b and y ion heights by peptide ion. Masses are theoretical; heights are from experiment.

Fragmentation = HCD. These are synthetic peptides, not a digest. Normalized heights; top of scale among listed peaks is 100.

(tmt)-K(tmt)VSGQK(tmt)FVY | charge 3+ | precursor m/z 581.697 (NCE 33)
182.081 <33> <y1>
281.150 <17> <y2>
294.218 <100> <b1++>
343.752 <92> <b2++>
387.268 <100> <b3++>
415.779 <33> <b4++>
479.808 <58> <b5++>
587.428 <25> <b1>
658.437 <25> <b6++>
731.971 <25> <b7++>
781.505 <8> <b8++>
785.476 <50> <y4>
958.609 <8> <b5>
970.556 <25> <y6>
1057.588 <33> <y7>
1156.656 <8> <y8>

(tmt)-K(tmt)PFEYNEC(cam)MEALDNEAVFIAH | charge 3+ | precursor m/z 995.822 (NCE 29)
156.077 <100> <y1>
227.114 <76> <y2>
294.218 <8> <b1++>
340.198 <25> <y3>
416.278 <2> <b3++>
480.800 <12> <b4++>
487.266 <35> <y4>
562.331 <7> <b5++>
586.335 <8> <y5>
587.428 <23> <b1>
619.353 <10> <b6++>
657.372 <7> <y6>
683.874 <23> <b7++>
763.889 <29> <b8++>
786.414 <2> <y7>
829.410 <16> <b9++>
893.931 <29> <b10++>
900.457 <7> <y8>
929.449 <30> <b11++>
960.592 <2> <b4>
985.991 <13> <b12++>
1015.484 <9> <y9>
1043.505 <13> <b13++>
1100.526 <3> <b14++>
1123.655 <2> <b5>
1128.568 <5> <y10>
1165.048 <7> <b15++>
1199.605 <5> <y11>
1200.566 <15> <b16++>
1237.698 <2> <b6>
1250.100 <7> <b17++>
1323.635 <3> <b18++>
1328.648 <3> <y12>
1366.741 <2> <b7>
1415.695 <1> <b20++>
1459.689 <1> <y13>

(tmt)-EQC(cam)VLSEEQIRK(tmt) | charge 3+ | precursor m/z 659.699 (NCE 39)
323.234 <12> <y3++>
359.213 <64> <b1>
376.276 <100> <y1>
387.263 <53> <y4++>
451.785 <67> <y5++>
487.271 <42> <b2>
559.822 <22> <y7++>
647.302 <72> <b3>
665.898 <18> <y9++>
745.914 <43> <y10++>
746.370 <90> <b4>
809.943 <51> <y11++>
859.455 <39> <b5>
1075.529 <25> <b7>
1118.637 <21> <y7>
1231.721 <17> <y8>